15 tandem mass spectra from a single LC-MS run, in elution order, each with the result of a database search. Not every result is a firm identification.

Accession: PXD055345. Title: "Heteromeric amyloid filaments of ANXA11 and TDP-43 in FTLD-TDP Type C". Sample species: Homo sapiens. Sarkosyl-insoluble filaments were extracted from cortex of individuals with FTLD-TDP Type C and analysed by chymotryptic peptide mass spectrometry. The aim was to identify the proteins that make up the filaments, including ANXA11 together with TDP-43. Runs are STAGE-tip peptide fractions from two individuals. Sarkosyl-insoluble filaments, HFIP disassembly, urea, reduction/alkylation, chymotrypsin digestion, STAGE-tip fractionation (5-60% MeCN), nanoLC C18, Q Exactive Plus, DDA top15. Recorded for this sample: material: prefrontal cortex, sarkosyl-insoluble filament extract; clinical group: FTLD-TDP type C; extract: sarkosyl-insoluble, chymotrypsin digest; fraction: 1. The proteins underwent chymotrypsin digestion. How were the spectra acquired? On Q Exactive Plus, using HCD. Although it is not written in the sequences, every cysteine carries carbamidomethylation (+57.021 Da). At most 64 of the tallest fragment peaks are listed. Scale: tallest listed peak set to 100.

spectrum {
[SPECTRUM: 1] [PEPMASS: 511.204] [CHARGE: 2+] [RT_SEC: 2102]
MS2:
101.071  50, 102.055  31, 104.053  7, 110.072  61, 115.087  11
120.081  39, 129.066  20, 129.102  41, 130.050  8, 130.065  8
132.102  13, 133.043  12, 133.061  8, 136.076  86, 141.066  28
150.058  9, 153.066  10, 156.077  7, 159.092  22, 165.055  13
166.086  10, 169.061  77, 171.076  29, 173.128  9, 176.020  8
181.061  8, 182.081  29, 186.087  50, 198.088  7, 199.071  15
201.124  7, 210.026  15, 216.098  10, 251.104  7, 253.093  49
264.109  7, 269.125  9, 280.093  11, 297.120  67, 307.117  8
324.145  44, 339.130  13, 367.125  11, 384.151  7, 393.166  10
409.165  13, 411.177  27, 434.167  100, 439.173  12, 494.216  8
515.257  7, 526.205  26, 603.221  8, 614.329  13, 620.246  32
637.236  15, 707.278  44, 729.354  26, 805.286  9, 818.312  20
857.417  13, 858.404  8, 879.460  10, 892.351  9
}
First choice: EGQSWHDY
Match confidence: 0.98
Other possibilities: nothing close
Matched intensity: 63%
Assignments: 101.071 Q immonium, 102.055 a1, 110.072 H immonium, 136.076 Y immonium, 159.092 W immonium, 169.061 b2-H2O, 182.081 y1, 186.087 internal-GQ, 198.088 internal-QS-H2O, 216.098 internal-QS, 253.093 internal-HD, 297.120 b3-H2O, 324.145 internal-WH, 384.151 b4-H2O, 393.166 internal-SWH-H2O, 409.165 y6-H2O^2, 411.177 internal-SWH, 434.167 y3, 439.173 internal-WHD, 526.205 internal-SWHD, 620.246 y4, 707.278 y5, 818.312 y6-NH3, 892.351 y7

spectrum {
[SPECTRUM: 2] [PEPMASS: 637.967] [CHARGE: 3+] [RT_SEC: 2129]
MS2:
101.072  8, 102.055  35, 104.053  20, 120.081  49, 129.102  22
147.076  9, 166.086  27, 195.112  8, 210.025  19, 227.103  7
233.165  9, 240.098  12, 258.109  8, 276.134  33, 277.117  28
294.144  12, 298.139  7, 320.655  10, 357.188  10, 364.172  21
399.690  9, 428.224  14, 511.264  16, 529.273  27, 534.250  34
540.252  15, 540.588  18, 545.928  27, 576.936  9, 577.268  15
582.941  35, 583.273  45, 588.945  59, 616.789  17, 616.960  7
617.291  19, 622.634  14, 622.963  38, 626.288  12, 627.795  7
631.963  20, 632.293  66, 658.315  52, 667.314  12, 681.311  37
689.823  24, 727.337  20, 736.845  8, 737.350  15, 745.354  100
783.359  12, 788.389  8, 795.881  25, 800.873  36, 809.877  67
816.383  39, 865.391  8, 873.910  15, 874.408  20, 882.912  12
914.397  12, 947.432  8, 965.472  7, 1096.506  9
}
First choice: no confident match

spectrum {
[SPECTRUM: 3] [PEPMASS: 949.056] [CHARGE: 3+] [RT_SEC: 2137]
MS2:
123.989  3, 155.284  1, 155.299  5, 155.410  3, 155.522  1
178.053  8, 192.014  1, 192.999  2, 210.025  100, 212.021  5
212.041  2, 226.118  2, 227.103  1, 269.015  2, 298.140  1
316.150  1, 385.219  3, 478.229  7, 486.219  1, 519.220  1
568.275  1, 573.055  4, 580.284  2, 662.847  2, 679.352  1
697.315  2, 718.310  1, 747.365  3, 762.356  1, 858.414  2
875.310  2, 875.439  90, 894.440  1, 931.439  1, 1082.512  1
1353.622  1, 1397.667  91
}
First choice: no peptide assigned

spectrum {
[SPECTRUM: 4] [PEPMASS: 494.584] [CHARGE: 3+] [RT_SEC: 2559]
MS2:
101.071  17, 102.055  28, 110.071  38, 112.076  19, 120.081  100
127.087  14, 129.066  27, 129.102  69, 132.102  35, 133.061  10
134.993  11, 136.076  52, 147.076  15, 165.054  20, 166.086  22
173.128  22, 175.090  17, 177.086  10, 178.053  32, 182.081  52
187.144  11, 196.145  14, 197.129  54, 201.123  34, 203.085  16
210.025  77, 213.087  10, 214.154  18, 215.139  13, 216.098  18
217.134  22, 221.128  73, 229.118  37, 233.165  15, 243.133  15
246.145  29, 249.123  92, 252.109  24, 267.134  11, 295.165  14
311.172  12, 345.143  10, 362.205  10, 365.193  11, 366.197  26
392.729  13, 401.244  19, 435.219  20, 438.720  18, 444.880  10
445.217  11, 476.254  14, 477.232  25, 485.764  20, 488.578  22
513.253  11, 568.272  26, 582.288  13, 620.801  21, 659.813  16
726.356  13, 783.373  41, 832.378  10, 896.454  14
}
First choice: QISQEIGDRHGEL
Match confidence: 0.99
Other possibilities: nothing close
Matched intensity: 19%
Taxon: Homo sapiens
Assignments: 101.071 a1, 102.055 E immonium, 110.071 H immonium, 132.102 y1, 214.154 a2, 243.133 y2-H2O, 311.172 b3-H2O, 488.578 p-H2O^3, 513.253 y9^2, 568.272 b5-H2O, 620.801 y11^2, 726.356 y6, 783.373 y7, 896.454 y8

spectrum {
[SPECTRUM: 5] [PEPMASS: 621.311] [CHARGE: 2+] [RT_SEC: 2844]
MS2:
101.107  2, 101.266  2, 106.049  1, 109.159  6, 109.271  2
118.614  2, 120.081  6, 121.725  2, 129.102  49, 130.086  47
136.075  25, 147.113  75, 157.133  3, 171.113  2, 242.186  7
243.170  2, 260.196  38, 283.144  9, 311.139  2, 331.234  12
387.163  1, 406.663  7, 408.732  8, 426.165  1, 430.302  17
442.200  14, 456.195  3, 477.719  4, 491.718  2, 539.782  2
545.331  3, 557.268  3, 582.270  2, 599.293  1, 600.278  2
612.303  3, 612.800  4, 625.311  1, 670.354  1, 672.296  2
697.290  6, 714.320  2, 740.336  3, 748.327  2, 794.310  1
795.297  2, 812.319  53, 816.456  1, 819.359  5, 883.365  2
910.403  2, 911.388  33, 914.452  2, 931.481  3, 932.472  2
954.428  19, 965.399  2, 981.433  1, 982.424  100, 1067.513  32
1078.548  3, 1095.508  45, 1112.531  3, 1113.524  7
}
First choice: not identified

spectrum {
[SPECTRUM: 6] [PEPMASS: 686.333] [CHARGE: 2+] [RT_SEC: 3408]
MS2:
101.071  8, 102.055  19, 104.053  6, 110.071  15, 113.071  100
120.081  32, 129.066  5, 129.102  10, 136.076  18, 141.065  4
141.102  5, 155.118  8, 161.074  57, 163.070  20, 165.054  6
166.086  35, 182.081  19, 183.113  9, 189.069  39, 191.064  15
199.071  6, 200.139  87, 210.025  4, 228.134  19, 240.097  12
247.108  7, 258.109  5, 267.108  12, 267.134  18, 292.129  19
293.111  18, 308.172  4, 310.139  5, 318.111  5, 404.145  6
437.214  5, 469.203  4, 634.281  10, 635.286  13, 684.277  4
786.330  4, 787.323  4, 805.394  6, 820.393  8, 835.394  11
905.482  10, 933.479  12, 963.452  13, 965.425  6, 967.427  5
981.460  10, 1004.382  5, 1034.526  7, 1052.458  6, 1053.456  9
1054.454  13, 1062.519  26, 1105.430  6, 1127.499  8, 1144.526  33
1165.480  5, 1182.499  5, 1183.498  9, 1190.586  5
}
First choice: NIYGRDTIEQY
Match confidence: 0.95
Other possibilities: nothing close
Matched intensity: 37%
Taxon: Homo sapiens
Assignments: 101.071 Q immonium, 102.055 E immonium, 136.076 Y immonium, 182.081 y1, 200.139 a2, 228.134 b2, 292.129 y2-H2O, 293.111 y2-NH3, 310.139 y2, 820.393 b7, 905.482 a8, 933.479 b8, 963.452 y8-H2O, 981.460 y8, 1034.526 a9, 1062.519 b9, 1127.499 y9-NH3, 1144.526 y9, 1190.586 b10

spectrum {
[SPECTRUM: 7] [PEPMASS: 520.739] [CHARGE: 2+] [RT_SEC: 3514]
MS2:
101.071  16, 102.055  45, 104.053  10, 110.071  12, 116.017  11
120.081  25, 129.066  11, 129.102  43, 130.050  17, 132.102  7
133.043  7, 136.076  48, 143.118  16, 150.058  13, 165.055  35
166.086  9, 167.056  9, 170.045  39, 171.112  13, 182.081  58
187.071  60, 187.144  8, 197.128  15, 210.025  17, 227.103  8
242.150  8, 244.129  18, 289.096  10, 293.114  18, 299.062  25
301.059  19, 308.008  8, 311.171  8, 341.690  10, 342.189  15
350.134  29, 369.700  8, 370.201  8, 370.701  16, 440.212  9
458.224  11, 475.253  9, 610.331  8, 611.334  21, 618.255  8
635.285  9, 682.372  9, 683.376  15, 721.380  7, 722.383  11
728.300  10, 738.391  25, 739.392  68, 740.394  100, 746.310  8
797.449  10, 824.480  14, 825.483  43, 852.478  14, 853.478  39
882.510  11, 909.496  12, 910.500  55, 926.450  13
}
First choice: QLTDCQIY
Match confidence: 0.85
Other possibilities: none of these [0.15]
Matched intensity: 14%
Taxon: Homo sapiens
Assignments: 101.071 a1, 133.043 C(cam) immonium, 136.076 Y immonium, 182.081 y1, 242.150 b2, 440.212 b4-H2O, 458.224 b4, 618.255 b5, 728.300 b6-H2O, 746.310 b6

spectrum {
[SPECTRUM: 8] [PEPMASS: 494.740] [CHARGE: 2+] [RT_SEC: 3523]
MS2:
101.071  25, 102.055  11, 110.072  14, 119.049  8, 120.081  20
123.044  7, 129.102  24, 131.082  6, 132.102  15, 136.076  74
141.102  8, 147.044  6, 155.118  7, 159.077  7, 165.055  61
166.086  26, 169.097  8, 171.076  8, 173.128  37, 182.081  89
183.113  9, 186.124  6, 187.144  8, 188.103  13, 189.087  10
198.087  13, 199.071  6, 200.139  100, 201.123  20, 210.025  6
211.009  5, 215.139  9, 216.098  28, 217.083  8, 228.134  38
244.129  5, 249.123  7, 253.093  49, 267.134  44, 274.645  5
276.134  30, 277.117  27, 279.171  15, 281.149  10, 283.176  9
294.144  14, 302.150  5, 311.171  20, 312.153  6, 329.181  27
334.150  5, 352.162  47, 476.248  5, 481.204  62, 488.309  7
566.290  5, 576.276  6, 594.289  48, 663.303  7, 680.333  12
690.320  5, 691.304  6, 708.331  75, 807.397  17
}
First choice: DHVELNVY
Match confidence: 0.95
Other possibilities: nothing close
Matched intensity: 40%
Taxon: Homo sapiens
Assignments: 102.055 E immonium, 110.072 H immonium, 136.076 Y immonium, 182.081 y1, 253.093 b2, 281.149 y2, 334.150 b3-H2O, 352.162 b3, 481.204 b4, 566.290 a5, 576.276 b5-H2O, 594.289 b5, 680.333 a6, 690.320 b6-H2O, 691.304 b6-NH3, 708.331 b6, 807.397 b7

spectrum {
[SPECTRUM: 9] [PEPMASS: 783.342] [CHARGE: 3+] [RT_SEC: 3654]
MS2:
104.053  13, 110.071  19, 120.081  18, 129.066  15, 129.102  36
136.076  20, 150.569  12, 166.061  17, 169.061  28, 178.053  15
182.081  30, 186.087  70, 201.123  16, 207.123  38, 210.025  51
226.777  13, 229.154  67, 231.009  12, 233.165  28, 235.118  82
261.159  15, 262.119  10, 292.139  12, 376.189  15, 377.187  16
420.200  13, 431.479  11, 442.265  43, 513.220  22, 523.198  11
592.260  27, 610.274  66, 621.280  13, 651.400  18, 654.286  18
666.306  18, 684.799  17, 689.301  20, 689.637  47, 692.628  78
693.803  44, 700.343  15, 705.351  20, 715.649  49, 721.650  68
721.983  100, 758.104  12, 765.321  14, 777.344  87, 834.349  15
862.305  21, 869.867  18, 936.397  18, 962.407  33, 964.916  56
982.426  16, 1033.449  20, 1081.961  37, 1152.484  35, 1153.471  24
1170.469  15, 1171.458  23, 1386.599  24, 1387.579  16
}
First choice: GQPHGGGWGQPHGGGWGQPHGGGW
Match confidence: 0.90
Other possibilities: nothing close
Matched intensity: 48%
Taxon: Homo sapiens
Assignments: 110.071 H immonium, 169.061 b2-NH3, 186.087 b2, 262.119 y2, 292.139 internal-PHG, 420.200 b4, 513.220 y5, 592.260 internal-PHGGGW, 610.274 y6, 689.301 y21^3, 689.637 y21^3 13C, 693.803 y14^2, 721.650 y22^3, 721.983 y22^3 13C, 777.344 b8, 834.349 b9, 869.867 b18^2, 936.397 y19^2, 962.407 b10, 964.916 y20^2, 1033.449 y21^2, 1081.961 y22^2, 1152.484 y12, 1386.599 y14

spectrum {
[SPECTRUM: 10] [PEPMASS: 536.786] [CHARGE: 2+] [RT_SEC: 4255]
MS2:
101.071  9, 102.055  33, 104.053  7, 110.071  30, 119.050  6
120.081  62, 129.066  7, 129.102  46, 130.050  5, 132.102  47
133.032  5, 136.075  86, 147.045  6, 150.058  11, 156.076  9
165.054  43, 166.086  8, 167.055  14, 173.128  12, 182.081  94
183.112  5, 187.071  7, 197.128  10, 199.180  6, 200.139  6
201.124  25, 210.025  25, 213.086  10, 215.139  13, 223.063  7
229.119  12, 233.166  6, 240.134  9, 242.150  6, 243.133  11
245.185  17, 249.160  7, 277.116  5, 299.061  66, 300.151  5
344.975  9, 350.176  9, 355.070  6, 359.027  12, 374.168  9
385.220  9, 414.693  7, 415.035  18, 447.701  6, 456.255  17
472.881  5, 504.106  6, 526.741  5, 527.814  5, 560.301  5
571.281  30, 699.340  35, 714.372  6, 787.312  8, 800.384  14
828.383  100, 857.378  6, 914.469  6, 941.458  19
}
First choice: DLRADQELL
Match confidence: 0.80
Other possibilities: DLRADQELI [0.15]
Assignments for the first candidate: 101.071 Q immonium, 102.055 E immonium, 132.102 y1, 201.124 a2, 229.119 b2, 245.185 y2, 350.176 b6^2, 385.220 b3, 414.693 b7^2, 456.255 b4, 571.281 b5, 699.340 b6, 800.384 a7, 828.383 b7, 941.458 b8

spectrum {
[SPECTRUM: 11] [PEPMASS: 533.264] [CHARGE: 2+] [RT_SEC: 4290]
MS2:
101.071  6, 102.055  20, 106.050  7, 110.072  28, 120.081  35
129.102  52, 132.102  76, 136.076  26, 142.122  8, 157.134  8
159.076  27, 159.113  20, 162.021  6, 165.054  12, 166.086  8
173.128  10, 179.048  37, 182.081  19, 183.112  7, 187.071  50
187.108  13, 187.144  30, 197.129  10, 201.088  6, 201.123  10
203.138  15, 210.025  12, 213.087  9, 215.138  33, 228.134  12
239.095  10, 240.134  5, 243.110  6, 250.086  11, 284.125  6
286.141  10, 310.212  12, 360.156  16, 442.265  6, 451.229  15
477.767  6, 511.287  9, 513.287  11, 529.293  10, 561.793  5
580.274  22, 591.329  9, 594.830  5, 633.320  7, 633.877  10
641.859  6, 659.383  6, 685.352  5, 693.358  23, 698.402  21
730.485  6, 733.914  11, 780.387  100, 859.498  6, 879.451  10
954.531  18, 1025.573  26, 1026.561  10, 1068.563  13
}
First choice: DAVSLEERF
Match confidence: 0.98
Other possibilities: nothing close
Matched intensity: 30%
Taxon: Homo sapiens
Assignments: 102.055 E immonium, 120.081 F immonium, 159.076 a2, 166.086 y1, 187.071 b2, 286.141 b3, 451.229 y3, 580.274 y4, 693.358 y5, 780.387 y6, 879.451 y7

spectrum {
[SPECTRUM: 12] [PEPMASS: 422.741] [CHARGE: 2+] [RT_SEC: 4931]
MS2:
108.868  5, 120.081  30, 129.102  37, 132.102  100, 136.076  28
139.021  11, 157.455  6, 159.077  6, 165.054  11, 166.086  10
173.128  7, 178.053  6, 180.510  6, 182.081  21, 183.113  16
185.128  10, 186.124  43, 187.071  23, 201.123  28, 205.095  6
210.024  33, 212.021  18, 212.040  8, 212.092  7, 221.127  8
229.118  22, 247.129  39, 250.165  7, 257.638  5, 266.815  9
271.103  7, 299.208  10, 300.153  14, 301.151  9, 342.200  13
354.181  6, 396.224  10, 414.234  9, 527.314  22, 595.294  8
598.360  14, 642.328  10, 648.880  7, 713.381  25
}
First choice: GKDLIADL
Match confidence: 0.95
Other possibilities: nothing close
Matched intensity: 49%
Taxon: Homo sapiens
Assignments: 132.102 y1, 159.077 internal-AD-CO, 185.128 internal-IA, 186.124 b2, 187.071 internal-AD, 229.118 y2-H2O, 247.129 y2, 300.153 y3-H2O, 301.151 b3, 342.200 internal-DLI, 396.224 b4-H2O, 414.234 b4, 527.314 b5, 598.360 b6, 713.381 b7

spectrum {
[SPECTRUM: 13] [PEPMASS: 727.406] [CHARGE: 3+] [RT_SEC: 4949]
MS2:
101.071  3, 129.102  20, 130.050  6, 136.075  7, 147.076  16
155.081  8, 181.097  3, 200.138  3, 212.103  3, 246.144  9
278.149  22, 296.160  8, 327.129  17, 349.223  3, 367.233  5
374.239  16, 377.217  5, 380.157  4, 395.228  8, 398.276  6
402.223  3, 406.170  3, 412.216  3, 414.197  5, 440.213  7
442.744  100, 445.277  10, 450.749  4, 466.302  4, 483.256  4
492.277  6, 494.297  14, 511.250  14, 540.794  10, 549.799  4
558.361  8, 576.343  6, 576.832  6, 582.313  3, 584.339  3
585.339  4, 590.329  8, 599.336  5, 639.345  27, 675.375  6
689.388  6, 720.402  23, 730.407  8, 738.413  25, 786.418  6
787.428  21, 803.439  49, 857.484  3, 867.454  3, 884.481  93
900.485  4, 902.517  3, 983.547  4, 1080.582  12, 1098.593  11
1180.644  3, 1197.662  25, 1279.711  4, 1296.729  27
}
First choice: no peptide assigned

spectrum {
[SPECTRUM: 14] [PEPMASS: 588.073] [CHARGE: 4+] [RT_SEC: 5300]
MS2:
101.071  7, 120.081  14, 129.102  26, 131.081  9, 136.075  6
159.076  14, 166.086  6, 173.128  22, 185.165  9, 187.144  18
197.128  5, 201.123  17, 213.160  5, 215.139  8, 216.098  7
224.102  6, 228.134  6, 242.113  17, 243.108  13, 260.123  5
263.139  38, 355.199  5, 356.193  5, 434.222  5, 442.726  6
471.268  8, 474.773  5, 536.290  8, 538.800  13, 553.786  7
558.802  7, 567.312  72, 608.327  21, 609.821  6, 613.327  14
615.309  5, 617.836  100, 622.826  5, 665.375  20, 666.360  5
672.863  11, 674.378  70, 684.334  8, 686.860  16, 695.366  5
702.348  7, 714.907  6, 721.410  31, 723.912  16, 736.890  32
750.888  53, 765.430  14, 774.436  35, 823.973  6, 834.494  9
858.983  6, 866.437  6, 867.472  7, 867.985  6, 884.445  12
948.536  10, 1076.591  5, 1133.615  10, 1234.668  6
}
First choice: no peptide assigned

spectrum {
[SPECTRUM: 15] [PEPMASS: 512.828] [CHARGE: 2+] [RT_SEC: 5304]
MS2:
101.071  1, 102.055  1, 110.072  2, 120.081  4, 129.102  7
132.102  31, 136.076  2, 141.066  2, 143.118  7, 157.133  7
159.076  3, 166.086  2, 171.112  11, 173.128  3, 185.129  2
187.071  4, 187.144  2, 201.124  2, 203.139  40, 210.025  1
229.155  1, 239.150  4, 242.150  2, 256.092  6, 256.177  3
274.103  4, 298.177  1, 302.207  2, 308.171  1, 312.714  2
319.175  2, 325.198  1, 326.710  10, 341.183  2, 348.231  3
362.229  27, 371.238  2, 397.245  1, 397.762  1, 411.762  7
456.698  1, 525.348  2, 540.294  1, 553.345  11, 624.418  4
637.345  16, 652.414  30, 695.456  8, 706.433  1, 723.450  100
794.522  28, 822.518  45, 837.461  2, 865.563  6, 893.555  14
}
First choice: VRPSLVAVAL
Match confidence: 0.95
Other possibilities: nothing close
Matched intensity: 82%
Taxon: Homo sapiens
Assignments: 132.102 y1, 143.118 internal-VA-CO, 171.112 internal-VA, 173.128 internal-SL-CO, 185.129 y2-H2O, 201.124 internal-SL, 203.139 y2, 239.150 b2-NH3, 242.150 internal-AVA, 256.177 b2, 298.177 internal-PSL, 302.207 y3, 326.710 b6^2, 362.229 b7^2, 397.245 internal-PSLV, 411.762 b8^2, 525.348 a5, 553.345 b5, 624.418 a6, 652.414 b6, 695.456 a7, 723.450 b7, 794.522 a8, 822.518 b8, 865.563 a9, 893.555 b9
Likely co-fragmented peptide: GESLPARFF, charge 2, m/z 512.26; its peaks: 166.086 y1, 187.071 b2, 274.103 b3, 540.294 y4, 637.345 y5, 837.461 y7